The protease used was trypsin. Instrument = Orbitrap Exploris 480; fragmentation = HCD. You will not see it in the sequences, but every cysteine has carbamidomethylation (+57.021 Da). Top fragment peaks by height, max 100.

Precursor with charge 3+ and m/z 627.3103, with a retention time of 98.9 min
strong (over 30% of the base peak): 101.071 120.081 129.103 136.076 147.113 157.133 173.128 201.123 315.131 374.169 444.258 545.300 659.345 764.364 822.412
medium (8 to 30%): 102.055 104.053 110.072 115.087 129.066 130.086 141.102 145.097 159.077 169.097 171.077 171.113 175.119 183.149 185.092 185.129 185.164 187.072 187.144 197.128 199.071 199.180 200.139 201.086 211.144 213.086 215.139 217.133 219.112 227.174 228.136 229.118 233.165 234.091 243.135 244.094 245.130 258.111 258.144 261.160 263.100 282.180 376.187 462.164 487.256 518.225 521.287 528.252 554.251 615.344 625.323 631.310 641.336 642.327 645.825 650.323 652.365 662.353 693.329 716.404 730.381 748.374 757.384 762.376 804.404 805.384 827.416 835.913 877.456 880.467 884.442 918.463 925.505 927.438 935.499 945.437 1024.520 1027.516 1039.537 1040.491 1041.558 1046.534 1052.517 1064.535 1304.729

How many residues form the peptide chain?
17 residues in total.

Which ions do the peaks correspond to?
101.07 (imm. Q), 102.06 (imm. E), 120.08 (imm. F), 136.08 (imm. Y), 159.08 (a2), 175.12 (y1), 187.07 (b2), 258.14 (IGS internal), 315.13 (b3), 374.17 (PFE internal), 444.26 (y4), 487.26 (PFEI internal), 545.30 (y5), 554.25 (b6-18), 641.34 (y6-18), 642.33 (y6-17), 645.83 (y11-18(2+)), 650.32 (PFEIY internal), 659.35 (y6), 764.36 (PFEIYN internal), 804.40 (y7-18), 805.38 (y7-17), 822.41 (y7), 918.46 (y8-17), 935.50 (y8), 945.44 (b9), 1040.49 (b10-18), 1046.53 (y9-18), 1064.54 (y9)

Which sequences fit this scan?
ADQIGSPFEIYNTPATR, high

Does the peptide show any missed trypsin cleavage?
No, none.

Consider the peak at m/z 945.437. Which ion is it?
Peak at m/z 945.437, assigned b9: the first 9 residues (ADQIGSPFE), charge 1+.